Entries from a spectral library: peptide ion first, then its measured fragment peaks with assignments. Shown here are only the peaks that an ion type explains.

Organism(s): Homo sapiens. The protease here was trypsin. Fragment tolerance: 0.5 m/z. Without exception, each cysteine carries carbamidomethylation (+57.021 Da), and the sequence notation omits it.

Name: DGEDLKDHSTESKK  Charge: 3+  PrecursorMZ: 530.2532
172.98=4 <b2>
362.39=6 <y3>
512.07=100 <b5-H2O>
521.21=53 <y9-H2O(2+)>
586.95=9 <y10(2+)>
592.51=16 <y5>
614.32=8 <b11(2+)>
644.19=24 <y11(2+)>
658.23=13 <b6>
679.38=13 <y6>
700.34=19 <y12-NH3(2+) or y12-H2O(2+)>
709.10=11 <y12(2+)>
722.08=78 <b13(2+)>
Estimated confidence: firm

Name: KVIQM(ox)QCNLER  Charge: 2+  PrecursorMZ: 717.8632
323.24=25 <b3-H2O>
341.22=27 <b3>
531.39=53 <y4>
604.42=43 <y9(2+)>
819.41=86 <y6>
820.38=36 <y6+i>
966.41=100 <y7>
967.35=43 <y7+i>
1094.56=87 <y8>
1095.55=46 <y8+i>
1207.53=96 <y9>
1208.61=70 <y9+i>
1243.63=31 <b10-NH3>
1260.63=39 <b10>
1261.64=25 <b10+i>
1306.60=40 <y10>
Estimated confidence: firm